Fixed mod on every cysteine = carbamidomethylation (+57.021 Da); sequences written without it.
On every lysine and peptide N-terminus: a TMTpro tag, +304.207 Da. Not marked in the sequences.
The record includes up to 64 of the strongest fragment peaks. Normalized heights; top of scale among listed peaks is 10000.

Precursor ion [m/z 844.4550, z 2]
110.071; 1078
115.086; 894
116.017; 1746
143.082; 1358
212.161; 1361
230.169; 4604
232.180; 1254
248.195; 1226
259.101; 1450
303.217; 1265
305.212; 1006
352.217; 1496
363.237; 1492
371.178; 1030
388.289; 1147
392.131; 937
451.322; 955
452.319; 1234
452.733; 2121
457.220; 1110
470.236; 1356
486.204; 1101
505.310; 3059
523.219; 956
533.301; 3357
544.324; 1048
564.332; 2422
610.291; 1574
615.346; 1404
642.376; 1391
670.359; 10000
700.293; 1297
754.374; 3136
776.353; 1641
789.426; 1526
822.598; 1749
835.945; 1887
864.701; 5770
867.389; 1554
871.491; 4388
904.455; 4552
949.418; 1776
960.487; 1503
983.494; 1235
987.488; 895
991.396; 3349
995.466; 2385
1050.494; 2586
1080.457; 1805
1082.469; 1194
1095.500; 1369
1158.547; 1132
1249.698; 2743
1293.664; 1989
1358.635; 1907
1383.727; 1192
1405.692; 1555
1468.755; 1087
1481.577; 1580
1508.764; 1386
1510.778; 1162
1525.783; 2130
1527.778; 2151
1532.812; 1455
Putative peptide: NNHFSTMTK
Confidence in the match: probable, 95%
PTMs: only the fixed ones
Theoretical neutral mass: 1686.9009 Da
Precursor error: -3.2 ppm
Intensity explained: 28%
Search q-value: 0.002
Order not fixed by the main ion series: N1-N2, T6-T8
Identified fragments: y1 = 451.322, y5 = 871.491, b2 = 533.301, b3 = 670.359, b5 = 904.455, b5²⁺ = 452.733, b6-H2O = 987.488, b8-H2O²⁺ = 610.291, a2 = 505.310, precursor-NH3²⁺ = 835.945, imm(H) = 110.071, intact tag = 305.212

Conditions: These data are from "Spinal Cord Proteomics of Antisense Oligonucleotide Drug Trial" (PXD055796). Sampled organism(s): Homo sapiens. Sample conditions: run type: fraction series; material: spinal cord tissue; extract: high-pH reversed-phase peptide fraction; fraction: 05. Protease: trypsin. Instrument: Orbitrap Astral, HCD.